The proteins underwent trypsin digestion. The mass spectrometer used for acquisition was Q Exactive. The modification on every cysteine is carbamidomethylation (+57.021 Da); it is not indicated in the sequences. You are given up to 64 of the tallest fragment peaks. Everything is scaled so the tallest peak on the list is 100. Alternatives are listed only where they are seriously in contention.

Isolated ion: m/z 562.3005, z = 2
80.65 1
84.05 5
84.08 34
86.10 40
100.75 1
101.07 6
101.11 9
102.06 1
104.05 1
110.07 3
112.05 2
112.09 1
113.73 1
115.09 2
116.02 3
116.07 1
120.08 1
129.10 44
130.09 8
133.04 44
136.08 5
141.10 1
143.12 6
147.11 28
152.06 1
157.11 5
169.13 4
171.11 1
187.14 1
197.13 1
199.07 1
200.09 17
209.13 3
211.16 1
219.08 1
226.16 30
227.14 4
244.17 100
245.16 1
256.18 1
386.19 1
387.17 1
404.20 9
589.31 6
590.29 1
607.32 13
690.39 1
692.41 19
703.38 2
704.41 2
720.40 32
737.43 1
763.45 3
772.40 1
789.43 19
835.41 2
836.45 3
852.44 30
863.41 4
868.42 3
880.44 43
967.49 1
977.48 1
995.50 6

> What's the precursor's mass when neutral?
The expression (m/z − 1.00728) × 2 evaluates to 1122.586 Da.

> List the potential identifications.
RVYTSLCPK
Probability correct: 0.99
Next best: none

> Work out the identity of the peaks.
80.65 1 n/a
84.05 5 n/a
84.08 34 imm K-NH3
86.10 40 imm L/I
100.75 1 n/a
101.07 6 n/a
101.11 9 imm K
102.06 1 n/a
104.05 1 n/a
110.07 3 n/a
112.05 2 n/a
112.09 1 imm R-NH3
113.73 1 n/a
115.09 2 n/a
116.02 3 n/a
116.07 1 n/a
120.08 1 n/a
129.10 44 y1-H2O
130.09 8 y1-NH3
133.04 44 imm C(cam)
136.08 5 imm Y
141.10 1 n/a
143.12 6 n/a
147.11 28 y1
152.06 1 n/a
157.11 5 n/a
169.13 4 n/a
171.11 1 n/a
187.14 1 n/a
197.13 1 n/a
199.07 1 n/a
200.09 17 n/a
209.13 3 n/a
211.16 1 n/a
219.08 1 n/a
226.16 30 y2-H2O
227.14 4 y2-NH3
244.17 100 y2
245.16 1 n/a
256.18 1 b2
386.19 1 y3-H2O
387.17 1 y3-NH3
404.20 9 y3
589.31 6 b5-H2O
590.29 1 b5-NH3
607.32 13 b5
690.39 1 n/a
692.41 19 a6
703.38 2 b6-NH3
704.41 2 n/a
720.40 32 b6
737.43 1 n/a
763.45 3 n/a
772.40 1 n/a
789.43 19 n/a
835.41 2 n/a
836.45 3 n/a
852.44 30 a7
863.41 4 b7-NH3
868.42 3 y7
880.44 43 b7
967.49 1 y8
977.48 1 b8
995.50 6 n/a

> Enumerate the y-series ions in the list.
y1, y2, y3, y7 and y8.